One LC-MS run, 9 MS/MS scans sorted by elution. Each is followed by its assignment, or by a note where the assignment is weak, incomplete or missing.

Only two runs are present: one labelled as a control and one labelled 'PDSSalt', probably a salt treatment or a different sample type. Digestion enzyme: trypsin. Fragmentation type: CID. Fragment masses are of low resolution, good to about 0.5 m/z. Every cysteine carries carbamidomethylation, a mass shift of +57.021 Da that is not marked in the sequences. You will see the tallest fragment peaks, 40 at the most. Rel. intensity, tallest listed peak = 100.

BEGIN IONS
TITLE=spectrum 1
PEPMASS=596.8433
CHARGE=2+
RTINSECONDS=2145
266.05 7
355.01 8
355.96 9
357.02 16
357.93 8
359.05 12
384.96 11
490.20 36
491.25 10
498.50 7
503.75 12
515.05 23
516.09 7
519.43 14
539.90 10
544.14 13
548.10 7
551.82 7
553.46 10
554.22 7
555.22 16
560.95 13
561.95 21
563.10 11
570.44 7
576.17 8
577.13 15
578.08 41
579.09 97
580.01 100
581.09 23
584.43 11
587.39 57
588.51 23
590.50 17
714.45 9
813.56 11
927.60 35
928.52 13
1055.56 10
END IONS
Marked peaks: 714.45 y6; 813.56 y7; 927.60 y8; 1055.56 y9; 266.05 b2; 576.17 b5-H2O; 577.13 b5-NH3; 587.39 precursor-H2O^2+; 928.52 y8 M+1
Rank 1: HQNVDIVVIR (highly likely)
Theoretical neutral mass: 1191.6724 Da | Precursor mass error: -0.3 ppm | Explained intensity: 21% | Cleavages seen: 4 of 9

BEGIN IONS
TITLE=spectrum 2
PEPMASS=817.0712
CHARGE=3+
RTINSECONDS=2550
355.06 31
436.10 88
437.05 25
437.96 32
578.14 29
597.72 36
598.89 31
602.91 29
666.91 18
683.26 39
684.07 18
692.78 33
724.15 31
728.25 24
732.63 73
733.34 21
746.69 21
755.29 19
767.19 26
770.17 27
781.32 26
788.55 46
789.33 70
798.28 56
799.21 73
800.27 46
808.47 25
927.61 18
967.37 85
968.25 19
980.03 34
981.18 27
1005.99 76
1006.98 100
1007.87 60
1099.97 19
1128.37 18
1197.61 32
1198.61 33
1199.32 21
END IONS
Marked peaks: 578.14 y5; 967.37 y9; 692.78 b13^2+; 980.03 b19^2+; 927.61 b18-H2O^2+; 733.34 b14-H2O^2+ or b14-NH3^2+; 968.25 y9 M+1
Rank 1: YVTAQVIHTPTATVACSASSQEK (about even)

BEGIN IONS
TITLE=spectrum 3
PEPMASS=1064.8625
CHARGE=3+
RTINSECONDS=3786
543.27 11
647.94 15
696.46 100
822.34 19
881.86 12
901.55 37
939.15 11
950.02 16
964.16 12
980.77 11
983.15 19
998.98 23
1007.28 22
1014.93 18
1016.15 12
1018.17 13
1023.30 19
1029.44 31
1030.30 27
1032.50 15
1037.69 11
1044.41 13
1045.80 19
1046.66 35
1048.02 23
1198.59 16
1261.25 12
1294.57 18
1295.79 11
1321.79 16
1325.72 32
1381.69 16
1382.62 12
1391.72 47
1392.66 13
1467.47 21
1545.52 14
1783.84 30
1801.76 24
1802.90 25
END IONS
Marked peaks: 543.27 y5; 1029.44 y9; 1294.57 y12; 647.94 y12^2+; 1391.72 y13; 696.46 y13^2+; 964.16 y17^2+; 1321.79 y24^2+; 939.15 y26^3+; 1023.30 b11; 1381.69 b14; 1801.76 b17; 901.55 b17^2+; 950.02 b18^2+; 1046.66 b20^2+; 1261.25 b24^2+; 1325.72 b25^2+; 1467.47 b28^2+; 1382.62 b14 M+1; 1392.66 y13 M+1; 1802.90 b17 M+1
Rank 1: [Gln->pyro-Glu]-QPIGTAAQGSEDKDYKEPPPAPLFEPGELK (highly likely)
Theoretical neutral mass: 3191.5663 Da | Precursor mass error: -0.2 ppm | Explained intensity: 61% | Cleavages seen: 12 of 29

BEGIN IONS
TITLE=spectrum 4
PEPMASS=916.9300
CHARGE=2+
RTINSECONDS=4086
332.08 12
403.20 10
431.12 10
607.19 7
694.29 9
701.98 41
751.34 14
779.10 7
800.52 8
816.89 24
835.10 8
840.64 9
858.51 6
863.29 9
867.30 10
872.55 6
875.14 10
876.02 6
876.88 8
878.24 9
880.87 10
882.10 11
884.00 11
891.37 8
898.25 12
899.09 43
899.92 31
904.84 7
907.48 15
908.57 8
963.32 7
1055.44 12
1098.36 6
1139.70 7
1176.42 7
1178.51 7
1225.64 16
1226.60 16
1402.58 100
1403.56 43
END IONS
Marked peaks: 694.29 y5; 1176.42 y9; 1402.58 y11; 701.98 y11^2+; 751.34 y12^2+; 816.89 y13^2+; 332.08 b3; 431.12 b4; 1139.70 b10; 403.20 a4; 1403.56 y11 M+1
Rank 1: TVMVPEGFDYELYNR (highly likely)
Theoretical neutral mass: 1831.8451 Da | Precursor mass error: +0.2 ppm | Explained intensity: 46% | Cleavages seen: 5 of 14

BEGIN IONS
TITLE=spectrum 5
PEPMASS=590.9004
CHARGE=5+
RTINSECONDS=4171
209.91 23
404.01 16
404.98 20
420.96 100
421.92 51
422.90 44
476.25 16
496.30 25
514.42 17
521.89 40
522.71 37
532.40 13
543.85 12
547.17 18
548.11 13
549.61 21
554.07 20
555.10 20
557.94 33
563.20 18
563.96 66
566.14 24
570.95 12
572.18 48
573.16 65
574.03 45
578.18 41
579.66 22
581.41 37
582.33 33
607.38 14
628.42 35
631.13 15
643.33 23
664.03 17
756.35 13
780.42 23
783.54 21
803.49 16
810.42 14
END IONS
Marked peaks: 404.98 y3; 476.25 y4; 547.17 y5; 803.49 y9; 521.89 y12^2+; 628.42 y15^2+; 664.03 y16^2+; 783.54 y19^2+; 643.33 b6; 756.35 b7
Rank 1: SVDDLILSVGSGGGGAPAAAAAAPAAGGAAAAEEK (highly likely)
Theoretical neutral mass: 2949.4680 Da | Precursor mass error: -0.8 ppm | Explained intensity: 19% | Cleavages seen: 10 of 34

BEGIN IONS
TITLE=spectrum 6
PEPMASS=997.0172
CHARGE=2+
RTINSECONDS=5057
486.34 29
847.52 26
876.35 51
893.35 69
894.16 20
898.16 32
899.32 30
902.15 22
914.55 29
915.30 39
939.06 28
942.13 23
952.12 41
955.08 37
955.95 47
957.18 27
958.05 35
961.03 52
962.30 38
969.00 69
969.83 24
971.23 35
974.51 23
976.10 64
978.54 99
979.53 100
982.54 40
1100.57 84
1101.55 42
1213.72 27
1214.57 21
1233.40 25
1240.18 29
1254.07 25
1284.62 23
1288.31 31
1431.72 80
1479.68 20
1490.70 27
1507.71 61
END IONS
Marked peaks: 486.34 y4; 1100.57 y10; 1213.72 y11; 1284.62 y12; 1431.72 y13; 969.00 y17^2+; 893.35 b8; 1507.71 b14; 876.35 b8-NH3; 1490.70 b14-NH3; 1479.68 a14; 894.16 b8 M+1; 1101.55 y10 M+1; 1214.57 y11 M+1
Rank 1: GYNNIFAIGDITDIPEIK (highly likely)
Theoretical neutral mass: 1992.0204 Da | Precursor mass error: -0.3 ppm | Explained intensity: 38% | Cleavages seen: 6 of 17

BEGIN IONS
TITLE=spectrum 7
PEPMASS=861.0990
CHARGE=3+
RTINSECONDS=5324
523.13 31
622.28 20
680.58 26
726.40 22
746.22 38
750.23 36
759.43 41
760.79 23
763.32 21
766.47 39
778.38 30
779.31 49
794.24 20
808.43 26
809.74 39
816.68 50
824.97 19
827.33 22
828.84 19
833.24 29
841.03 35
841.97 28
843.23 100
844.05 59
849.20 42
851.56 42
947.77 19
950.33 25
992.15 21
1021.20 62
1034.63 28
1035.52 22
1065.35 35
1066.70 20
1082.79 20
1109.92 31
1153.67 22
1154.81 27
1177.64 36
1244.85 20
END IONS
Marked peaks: 523.13 y4; 851.56 y7; 950.33 y8; 726.40 b6; 1065.35 b9; 816.68 b14^2+; 1109.92 b19^2+; 833.24 y7-H2O; 622.28 b11-H2O^2+; 1021.20 b18-H2O^2+; 827.33 a7
Rank 1: YALSYQEPIPVEQLVQSLCDTK (highly likely)
Theoretical neutral mass: 2580.2782 Da | Precursor mass error: -1.2 ppm | Explained intensity: 29% | Cleavages seen: 6 of 21

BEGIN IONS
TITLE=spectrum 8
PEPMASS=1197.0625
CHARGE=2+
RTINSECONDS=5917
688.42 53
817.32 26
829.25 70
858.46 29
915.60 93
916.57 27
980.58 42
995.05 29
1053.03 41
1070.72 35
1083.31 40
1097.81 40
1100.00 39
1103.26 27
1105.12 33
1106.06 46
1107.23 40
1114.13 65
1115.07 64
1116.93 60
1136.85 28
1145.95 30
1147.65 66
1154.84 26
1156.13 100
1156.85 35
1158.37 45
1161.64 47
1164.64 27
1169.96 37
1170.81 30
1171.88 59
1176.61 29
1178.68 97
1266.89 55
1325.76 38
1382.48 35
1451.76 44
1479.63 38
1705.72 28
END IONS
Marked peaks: 688.42 y6; 858.46 y8; 915.60 y9; 1161.64 y11; 1705.72 b15; 916.57 y9 M+1
Rank 1: YDDLSEQAFYM[Oxidation]VGGIEEVIAK (highly likely)
Theoretical neutral mass: 2392.1144 Da | Precursor mass error: -1.7 ppm | Explained intensity: 15% | Cleavages seen: 4 of 20

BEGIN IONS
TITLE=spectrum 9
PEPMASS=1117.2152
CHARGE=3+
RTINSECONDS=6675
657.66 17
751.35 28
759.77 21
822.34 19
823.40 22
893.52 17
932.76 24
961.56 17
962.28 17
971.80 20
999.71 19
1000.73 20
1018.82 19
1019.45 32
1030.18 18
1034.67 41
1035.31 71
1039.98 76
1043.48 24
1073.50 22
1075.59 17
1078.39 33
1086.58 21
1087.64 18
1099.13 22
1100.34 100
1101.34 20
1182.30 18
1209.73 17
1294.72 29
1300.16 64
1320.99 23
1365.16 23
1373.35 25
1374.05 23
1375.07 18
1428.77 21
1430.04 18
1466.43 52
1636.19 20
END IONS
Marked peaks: 751.35 y6; 822.34 y7; 893.52 y8; 962.28 y19^2+; 1018.82 y20^2+; 1209.73 y24^2+; 971.80 b19^2+; 1300.16 b26^2+; 1374.05 b27^2+; 1430.04 b28^2+
Rank 1: FVDDPQTEGIVLIGEIGGTAEEDAAAFIQESK (about even)